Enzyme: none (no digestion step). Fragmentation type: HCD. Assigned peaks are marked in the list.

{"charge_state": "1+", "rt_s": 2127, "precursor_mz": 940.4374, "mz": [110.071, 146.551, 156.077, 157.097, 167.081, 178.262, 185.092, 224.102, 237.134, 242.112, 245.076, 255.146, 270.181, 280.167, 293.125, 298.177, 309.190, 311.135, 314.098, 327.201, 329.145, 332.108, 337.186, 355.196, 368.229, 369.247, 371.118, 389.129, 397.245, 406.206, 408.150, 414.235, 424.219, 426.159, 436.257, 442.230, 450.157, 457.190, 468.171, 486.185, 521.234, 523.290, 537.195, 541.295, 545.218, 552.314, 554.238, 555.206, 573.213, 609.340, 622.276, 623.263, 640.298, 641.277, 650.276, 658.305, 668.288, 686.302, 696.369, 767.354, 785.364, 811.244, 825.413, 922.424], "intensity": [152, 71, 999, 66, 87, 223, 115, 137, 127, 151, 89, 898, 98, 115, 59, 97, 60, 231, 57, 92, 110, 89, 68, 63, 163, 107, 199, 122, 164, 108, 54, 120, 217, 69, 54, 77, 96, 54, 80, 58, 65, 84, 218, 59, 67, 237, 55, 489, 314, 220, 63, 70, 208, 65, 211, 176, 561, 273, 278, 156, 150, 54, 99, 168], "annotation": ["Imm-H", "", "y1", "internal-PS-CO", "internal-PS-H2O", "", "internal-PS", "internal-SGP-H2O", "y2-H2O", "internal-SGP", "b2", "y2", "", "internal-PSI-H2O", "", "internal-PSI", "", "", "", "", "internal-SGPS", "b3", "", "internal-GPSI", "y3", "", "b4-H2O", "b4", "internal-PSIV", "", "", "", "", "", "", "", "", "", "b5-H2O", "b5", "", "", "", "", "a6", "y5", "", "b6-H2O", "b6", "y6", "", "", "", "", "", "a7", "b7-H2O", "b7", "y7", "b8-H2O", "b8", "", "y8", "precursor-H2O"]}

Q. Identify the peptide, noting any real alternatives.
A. DESGPSIVH (prob. 99%)

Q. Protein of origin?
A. Actin, cytoplasmic 2 (ACTG1, P63261), residues 363 to 371; number of other genes with the same peptide: 6.

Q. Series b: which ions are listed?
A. b2, b3, b4, b5, b6, b7 and b8.

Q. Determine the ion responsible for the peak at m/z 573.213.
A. m/z 573.213 is b6: the first 6 residues (DESGPS), charge 1+.

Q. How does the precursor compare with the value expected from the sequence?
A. Referenced to the computed m/z of 940.4371, the error is +0.4 ppm.